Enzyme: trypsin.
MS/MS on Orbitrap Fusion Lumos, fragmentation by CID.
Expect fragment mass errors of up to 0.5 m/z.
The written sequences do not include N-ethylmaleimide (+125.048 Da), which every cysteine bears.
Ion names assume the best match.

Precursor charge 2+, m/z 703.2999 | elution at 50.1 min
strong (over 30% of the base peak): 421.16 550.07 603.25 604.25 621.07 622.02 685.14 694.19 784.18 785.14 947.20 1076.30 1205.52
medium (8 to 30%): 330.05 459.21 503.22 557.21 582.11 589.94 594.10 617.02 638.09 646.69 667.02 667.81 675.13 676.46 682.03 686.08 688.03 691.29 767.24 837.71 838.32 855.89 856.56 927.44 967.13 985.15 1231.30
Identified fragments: 421.16 y3 +MDR | 550.07 y4 +E | 621.07 y5 +A | 784.18 y6 +Y | 947.20 y7 +Y | 1076.30 y8 +E | 1205.52 y9 +E | 603.25 y9++ | 330.05 b3 +SLE | 459.21 b4 +E | 985.15 b8 | 1231.30 b10 +MD | 838.32 b7-H2O | 967.13 b8-H2O | 594.10 a5 or y9-H2O++ | 767.24 b6-H2O or y6-NH3 | 694.19 prec-H2O++
Suggested sequence: SLEEYYAEMDR
Confidence in the match: confident
Error: -1.1 ppm; Intensity explained: 60%; Bond coverage: 8 of 10; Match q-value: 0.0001; Measured neutral mass: 1404.585 Da; Order not shown by the fragments: S1-L2, M9-D10